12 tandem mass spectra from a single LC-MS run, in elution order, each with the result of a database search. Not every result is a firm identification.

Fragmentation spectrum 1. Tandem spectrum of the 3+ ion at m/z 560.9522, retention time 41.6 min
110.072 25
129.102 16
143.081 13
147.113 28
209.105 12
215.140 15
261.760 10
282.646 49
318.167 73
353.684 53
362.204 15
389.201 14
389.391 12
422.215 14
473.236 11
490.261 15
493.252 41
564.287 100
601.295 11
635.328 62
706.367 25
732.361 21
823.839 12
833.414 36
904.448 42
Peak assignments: y_1 at 147.113, y_4 at 362.204, y_5 at 490.261, y_7 at 732.361, y_8 at 833.414, y_9 at 904.448, b_2 at 209.105, b_5 at 422.215, b_6 at 493.252, b_7 at 564.287, b_7++ at 282.646, b_8 at 635.328, b_8++ at 318.167, b_9 at 706.367, b_9++ at 353.684, b_10++ at 389.201, y_1-H2O at 129.102, y_5-NH3 at 473.236, y_6-NH3 at 601.295, internal-AA at 143.081, H immonium at 110.072
Best candidate: HAAAAAAAAAATNQQGSAK
How sure: 99%
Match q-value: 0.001
Protein match: F-box-like/WD repeat-containing protein TBL1XR1 (Tbl1xr1, Q8BHJ5)
Position in protein: 107-125

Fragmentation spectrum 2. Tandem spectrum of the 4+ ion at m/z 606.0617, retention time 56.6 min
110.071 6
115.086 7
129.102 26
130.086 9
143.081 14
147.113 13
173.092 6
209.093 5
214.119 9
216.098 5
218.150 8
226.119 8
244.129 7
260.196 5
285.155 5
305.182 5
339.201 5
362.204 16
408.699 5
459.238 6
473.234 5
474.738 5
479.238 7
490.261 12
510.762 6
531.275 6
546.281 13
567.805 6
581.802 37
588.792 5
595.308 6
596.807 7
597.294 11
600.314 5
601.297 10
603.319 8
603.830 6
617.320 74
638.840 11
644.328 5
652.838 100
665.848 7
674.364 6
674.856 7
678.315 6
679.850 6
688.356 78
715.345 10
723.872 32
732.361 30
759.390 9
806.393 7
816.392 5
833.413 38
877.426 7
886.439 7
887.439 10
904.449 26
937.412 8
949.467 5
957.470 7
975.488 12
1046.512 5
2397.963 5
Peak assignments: y_1 at 147.113, y_2 at 218.150, y_3 at 305.182, y_4 at 362.204, y_5 at 490.261, y_7 at 732.361, y_8 at 833.413, y_9 at 904.449, y_10 at 975.488, y_11 at 1046.512, y_15++ at 665.848, b_2 at 244.129, b_9++ at 510.762, b_10++ at 546.281, b_11++ at 581.802, b_12++ at 617.320, b_13++ at 652.838, b_14++ at 688.356, b_14+++ at 459.238, b_15++ at 723.872, b_16++ at 759.390, y_1-H2O at 129.102, y_1-NH3 at 130.086, y_4-NH3++ at 173.092, y_5-NH3 at 473.234, y_6-H2O at 600.314, y_6-NH3 at 601.297, y_7-NH3 at 715.345, y_8-NH3 at 816.392, y_8-NH3++ at 408.699, y_9-H2O at 886.439, y_10-H2O at 957.470, y_10-H2O++ at 479.238, b_2-H2O at 226.119, b_3-H2O at 339.201, b_13-NH3++ at 644.328, b_14-NH3++ at 679.850, internal-AA-CO at 115.086, internal-AA at 143.081, internal-AAA at 214.119, internal-TN at 216.098, internal-AAAA at 285.155, H immonium at 110.071
Best candidate: DKLAQQH[+57.0215]AAAAAAAAAATNQQGSAK
How sure: 70%
Alternatives: something unlisted (confidence 30%)

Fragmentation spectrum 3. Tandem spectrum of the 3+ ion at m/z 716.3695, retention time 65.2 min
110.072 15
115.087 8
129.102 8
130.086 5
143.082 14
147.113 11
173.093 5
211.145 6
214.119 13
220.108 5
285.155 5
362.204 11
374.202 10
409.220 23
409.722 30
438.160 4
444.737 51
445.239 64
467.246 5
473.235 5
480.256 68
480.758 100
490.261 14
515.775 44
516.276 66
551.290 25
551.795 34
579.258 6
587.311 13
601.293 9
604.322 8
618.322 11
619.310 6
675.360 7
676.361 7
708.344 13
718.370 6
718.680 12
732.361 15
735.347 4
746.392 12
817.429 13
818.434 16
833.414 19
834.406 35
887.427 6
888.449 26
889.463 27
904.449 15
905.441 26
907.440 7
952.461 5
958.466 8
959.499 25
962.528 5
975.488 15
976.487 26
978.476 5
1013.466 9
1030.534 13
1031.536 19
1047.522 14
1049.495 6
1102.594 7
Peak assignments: y_1 at 147.113, y_4 at 362.204, y_5 at 490.261, y_6 at 618.322, y_7 at 732.361, y_8 at 833.414, y_9 at 904.449, y_10 at 975.488, b_2 at 211.145, b_5 at 604.322, b_6 at 675.360, b_7 at 746.392, b_8 at 817.429, b_8++ at 409.220, b_9++ at 444.737, b_10 at 959.499, b_10++ at 480.256, b_11 at 1030.534, b_11++ at 515.775, b_12++ at 551.290, y_1-H2O at 129.102, y_1-NH3 at 130.086, y_4-NH3++ at 173.093, y_5-NH3 at 473.235, y_6-NH3 at 601.293, y_9-NH3 at 887.427, y_10-NH3 at 958.466, internal-AA-CO at 115.087, internal-AA at 143.082, internal-AAA at 214.119, internal-AAAA at 285.155, H immonium at 110.072, b_12++ isotope at 551.795
Best candidate: [+26.0157]-LAQQHAAAAAAAAAATNQQGSAK
How sure: 80%
Alternatives: something unlisted (confidence 20%)

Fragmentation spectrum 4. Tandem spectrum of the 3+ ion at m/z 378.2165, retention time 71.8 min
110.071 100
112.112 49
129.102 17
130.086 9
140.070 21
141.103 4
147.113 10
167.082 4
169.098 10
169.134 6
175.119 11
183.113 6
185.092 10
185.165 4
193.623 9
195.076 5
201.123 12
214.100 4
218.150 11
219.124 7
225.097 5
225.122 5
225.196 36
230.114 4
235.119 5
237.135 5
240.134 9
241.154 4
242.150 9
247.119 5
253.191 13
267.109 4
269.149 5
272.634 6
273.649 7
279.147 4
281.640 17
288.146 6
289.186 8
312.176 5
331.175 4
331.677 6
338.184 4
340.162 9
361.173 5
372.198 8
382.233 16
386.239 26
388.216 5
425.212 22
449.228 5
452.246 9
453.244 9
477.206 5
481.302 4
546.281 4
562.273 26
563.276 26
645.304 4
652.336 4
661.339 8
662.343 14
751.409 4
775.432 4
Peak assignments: y_1 at 147.113, y_2 at 218.150, y_3 at 289.186, y_4 at 386.239, y_4++ at 193.623, y_6 at 652.336, y_7 at 751.409, b_2 at 253.191, b_3 at 382.233, b_4 at 481.302, y_1-H2O at 129.102, y_1-NH3 at 130.086, y_2-NH3 at 201.123, a_1 at 112.112, a_2 at 225.196, internal-PA-CO at 141.103, internal-PA at 169.098, internal-HP at 235.119, internal-PAA at 240.134, internal-EH at 267.109, H immonium at 110.071
Best candidate: [+26.0157]-LLEVEHPAAK
How sure: 85%
Alternatives: something unlisted (confidence 15%)
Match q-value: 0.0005
Protein match: T-complex protein 1 subunit alpha (Tcp1, P11983)
Position in protein: 64-73

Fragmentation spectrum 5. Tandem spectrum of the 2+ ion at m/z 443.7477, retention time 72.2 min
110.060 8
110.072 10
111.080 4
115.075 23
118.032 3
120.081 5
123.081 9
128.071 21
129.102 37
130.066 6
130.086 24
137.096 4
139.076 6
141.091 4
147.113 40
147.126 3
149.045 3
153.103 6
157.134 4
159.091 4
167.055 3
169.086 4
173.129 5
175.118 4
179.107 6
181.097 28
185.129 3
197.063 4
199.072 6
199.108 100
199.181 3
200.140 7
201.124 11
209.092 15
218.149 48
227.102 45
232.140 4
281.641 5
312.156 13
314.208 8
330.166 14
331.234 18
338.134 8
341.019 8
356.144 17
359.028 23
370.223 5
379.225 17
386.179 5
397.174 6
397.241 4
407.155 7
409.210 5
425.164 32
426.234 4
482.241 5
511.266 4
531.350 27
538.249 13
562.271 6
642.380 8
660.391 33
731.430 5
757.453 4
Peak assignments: y_1 at 147.113, y_2 at 218.149, y_3 at 331.234, y_5 at 531.350, y_6 at 660.391, y_7 at 731.430, b_2 at 227.102, b_3 at 356.144, y_1-H2O at 129.102, y_1-NH3 at 130.086, y_2-H2O at 200.140, y_2-NH3 at 201.124, y_3-NH3 at 314.208, y_6-H2O at 642.380, b_2-H2O at 209.092, b_3-H2O at 338.134, b_4-H2O at 425.164, b_5-H2O at 538.249, a_1 at 128.071, a_2 at 199.108, internal-IA-CO at 157.134, internal-IA at 185.129, internal-ESL-H2O at 312.156, internal-ESL at 330.166
Best candidate: [+26.0157]-EAESLIAK
How sure: 85%
Alternatives: something unlisted (confidence 15%)
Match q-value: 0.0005
Protein match: T-complex protein 1 subunit beta (Cct2, P80314)
Position in protein: 112-119

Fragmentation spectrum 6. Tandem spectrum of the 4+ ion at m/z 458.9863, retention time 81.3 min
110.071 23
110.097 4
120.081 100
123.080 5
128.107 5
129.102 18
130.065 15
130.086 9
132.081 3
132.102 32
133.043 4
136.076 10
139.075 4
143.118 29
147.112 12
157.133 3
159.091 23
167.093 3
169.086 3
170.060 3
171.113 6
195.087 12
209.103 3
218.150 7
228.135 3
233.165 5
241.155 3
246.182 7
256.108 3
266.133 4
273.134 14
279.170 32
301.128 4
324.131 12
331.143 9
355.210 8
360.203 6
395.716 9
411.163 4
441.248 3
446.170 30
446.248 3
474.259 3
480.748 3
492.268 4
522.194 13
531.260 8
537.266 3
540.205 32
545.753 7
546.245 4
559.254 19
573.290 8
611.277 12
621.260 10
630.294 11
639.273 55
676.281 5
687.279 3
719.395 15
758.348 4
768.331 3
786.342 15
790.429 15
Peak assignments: y_1 at 147.112, y_2 at 218.150, y_3 at 355.210, y_4 at 492.268, y_7 at 719.395, y_7++ at 360.203, y_8 at 790.429, y_8++ at 395.716, b_1 at 171.113, b_2 at 331.143, b_3 at 446.170, b_4 at 559.254, b_5 at 630.294, y_1-H2O at 129.102, y_1-NH3 at 130.086, y_4-H2O at 474.259, y_10-NH3++ at 537.266, a_1 at 143.118, a_4 at 531.260, internal-GGL at 228.135, H immonium at 110.071, C(cam) immonium at 133.043, W immonium at 159.091
Best candidate: [+57.0215]-IC[+57.0215]DIAINWAGGLHHAK
How sure: 90%
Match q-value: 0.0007
Protein match: Histone deacetylase 3 (Hdac3, O88895)
Position in protein: 122-137

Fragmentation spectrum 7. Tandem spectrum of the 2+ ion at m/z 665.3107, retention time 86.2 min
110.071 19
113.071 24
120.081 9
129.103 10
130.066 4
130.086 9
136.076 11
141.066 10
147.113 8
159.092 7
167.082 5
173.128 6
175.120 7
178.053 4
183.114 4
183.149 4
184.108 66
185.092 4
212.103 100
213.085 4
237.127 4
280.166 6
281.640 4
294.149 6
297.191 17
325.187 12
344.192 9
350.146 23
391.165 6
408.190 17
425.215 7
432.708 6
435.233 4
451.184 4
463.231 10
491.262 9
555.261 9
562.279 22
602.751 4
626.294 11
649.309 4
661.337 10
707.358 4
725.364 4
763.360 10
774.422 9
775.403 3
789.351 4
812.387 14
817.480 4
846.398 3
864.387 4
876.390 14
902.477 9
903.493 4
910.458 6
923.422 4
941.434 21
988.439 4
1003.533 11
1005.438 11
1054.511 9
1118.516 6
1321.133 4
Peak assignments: y_1 at 147.113, y_2 at 294.149, y_3 at 408.190, y_4 at 555.261, y_5 at 626.294, y_6 at 789.351, y_7 at 876.390, y_8 at 1005.438, y_9 at 1118.516, b_1 at 141.066, b_2 at 212.103, b_3 at 325.187, y_1-H2O at 129.103, y_1-NH3 at 130.086, y_3-CH4SO at 344.192, y_3-NH3 at 391.165, y_4-CH4SO at 491.262, y_6-CH4SO at 725.364, y_8-CH4SO at 941.434, a_1 at 113.071, a_2 at 184.108, a_3 at 297.191, internal-ESYA at 451.184, F immonium at 120.081, Y immonium at 136.076
Best candidate: [+26.0157]-NALESYAFNM[+15.9949]K
How sure: 85%
Alternatives: something unlisted (confidence 15%)
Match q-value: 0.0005

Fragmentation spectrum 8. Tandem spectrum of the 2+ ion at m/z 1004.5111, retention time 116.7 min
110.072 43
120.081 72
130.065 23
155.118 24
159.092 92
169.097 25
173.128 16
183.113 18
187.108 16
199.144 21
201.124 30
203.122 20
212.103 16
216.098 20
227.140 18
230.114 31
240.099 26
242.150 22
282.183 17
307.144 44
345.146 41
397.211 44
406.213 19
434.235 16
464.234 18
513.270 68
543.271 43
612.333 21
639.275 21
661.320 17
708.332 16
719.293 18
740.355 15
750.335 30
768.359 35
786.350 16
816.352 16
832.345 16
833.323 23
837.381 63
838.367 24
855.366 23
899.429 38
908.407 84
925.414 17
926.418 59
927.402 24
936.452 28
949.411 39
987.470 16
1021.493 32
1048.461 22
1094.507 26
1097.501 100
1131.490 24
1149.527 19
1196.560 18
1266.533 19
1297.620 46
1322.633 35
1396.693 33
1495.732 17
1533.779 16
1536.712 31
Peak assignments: no ion series assigned
Best candidate: not identified

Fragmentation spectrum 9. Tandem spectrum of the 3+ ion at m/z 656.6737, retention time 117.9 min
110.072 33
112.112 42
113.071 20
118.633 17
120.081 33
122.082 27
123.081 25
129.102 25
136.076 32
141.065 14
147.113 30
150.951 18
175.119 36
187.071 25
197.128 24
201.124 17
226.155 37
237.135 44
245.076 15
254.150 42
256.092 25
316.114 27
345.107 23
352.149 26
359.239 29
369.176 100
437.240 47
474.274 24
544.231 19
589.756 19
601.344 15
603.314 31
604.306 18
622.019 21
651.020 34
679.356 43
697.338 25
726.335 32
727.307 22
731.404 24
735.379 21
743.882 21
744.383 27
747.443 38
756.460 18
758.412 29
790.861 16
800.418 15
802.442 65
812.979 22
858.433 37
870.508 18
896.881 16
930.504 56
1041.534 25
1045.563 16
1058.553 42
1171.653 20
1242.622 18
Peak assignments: y_1 at 175.119, y_3 at 359.239, y_4 at 474.274, y_5 at 603.314, y_6 at 731.404, y_7 at 802.442, y_8 at 930.504, y_9 at 1058.553, y_10 at 1171.653, y_12++ at 679.356, y_13++ at 743.882, y_14++ at 800.418, b_2 at 254.150, b_3 at 369.176, b_6 at 726.335, y_9-NH3 at 1041.534, y_13-NH3++ at 735.379, b_3-NH3 at 352.149, a_1 at 112.112, a_2 at 226.155, internal-DA at 187.071, internal-ED at 245.076, internal-EDA at 316.114, y_13++ isotope at 744.383
Best candidate: [+26.0157]-LNDLEDALQQAKEDLAR
How sure: 85%
Alternatives: something unlisted (confidence 15%)
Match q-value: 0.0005
Protein match: Keratin, type II cytoskeletal 1 (KRT1, P04264)
Position in protein: 444-460

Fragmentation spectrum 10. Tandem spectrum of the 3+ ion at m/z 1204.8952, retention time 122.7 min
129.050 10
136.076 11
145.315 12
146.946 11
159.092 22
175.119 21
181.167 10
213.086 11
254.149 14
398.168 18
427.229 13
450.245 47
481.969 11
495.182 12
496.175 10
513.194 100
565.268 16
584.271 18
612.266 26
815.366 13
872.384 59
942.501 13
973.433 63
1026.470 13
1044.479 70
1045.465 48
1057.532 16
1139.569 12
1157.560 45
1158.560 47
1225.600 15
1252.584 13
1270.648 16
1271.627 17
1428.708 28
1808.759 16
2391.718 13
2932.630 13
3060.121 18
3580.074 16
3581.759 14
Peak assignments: y_1 at 175.119, y_4 at 450.245, y_5 at 565.268, y_7 at 815.366, y_8 at 872.384, y_9 at 973.433, y_10 at 1044.479, y_11 at 1157.560, y_12 at 1270.648, y_14 at 1428.708, b_2 at 213.086, b_4 at 398.168, b_5 at 513.194, b_6 at 612.266, b_12 at 1252.584, y_10-H2O at 1026.470, y_11-H2O at 1139.569, b_5-H2O at 495.182, b_5-NH3 at 496.175, a_6 at 584.271, internal-PSNK at 427.229, Y immonium at 136.076, W immonium at 159.092, y_11 isotope at 1158.560
Best candidate: [+26.0157]-EGGQDVPSNKDVTSLDWNSEGTLLATGSYDGFAR
How sure: 40%
Alternatives: something unlisted (confidence 60%)

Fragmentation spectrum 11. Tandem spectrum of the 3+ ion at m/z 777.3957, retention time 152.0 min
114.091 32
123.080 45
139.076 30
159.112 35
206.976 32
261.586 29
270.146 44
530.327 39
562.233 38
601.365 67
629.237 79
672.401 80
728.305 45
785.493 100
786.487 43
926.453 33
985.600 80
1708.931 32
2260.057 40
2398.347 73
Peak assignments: y_4 at 530.327, y_5 at 601.365, y_6 at 672.401, y_7 at 785.493, y_9 at 985.600, b_2 at 270.146, b_5 at 629.237, b_6 at 728.305, a_1 at 114.091
Best candidate: [+42.0106]-VQDDEVGDGTTSVTVLAAELLR
How sure: 40%
Alternatives: something unlisted (confidence 60%)

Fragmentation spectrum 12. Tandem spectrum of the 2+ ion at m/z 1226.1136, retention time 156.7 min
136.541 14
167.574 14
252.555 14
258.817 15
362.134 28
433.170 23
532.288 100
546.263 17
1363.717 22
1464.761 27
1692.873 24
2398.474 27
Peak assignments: y_4 at 532.288, y_11 at 1363.717, y_12 at 1464.761, y_14 at 1692.873, b_3 at 362.134, b_4 at 433.170, b_5 at 546.263
Best candidate: [+42.0106]-FDGALNVDLTEFQTNLVPYPR
How sure: 40%
Alternatives: something unlisted (confidence 60%)

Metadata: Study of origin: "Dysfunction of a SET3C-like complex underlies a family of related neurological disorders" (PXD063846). Source species: Mus musculus. Sample conditions: strain: Flp-In T-REx 293; material: cells; genotype: TBLR1 knockout; treatment: bait: wild-type TBLR1-mCherry. The digesting enzyme was trypsin. MS/MS fragmentation: HCD.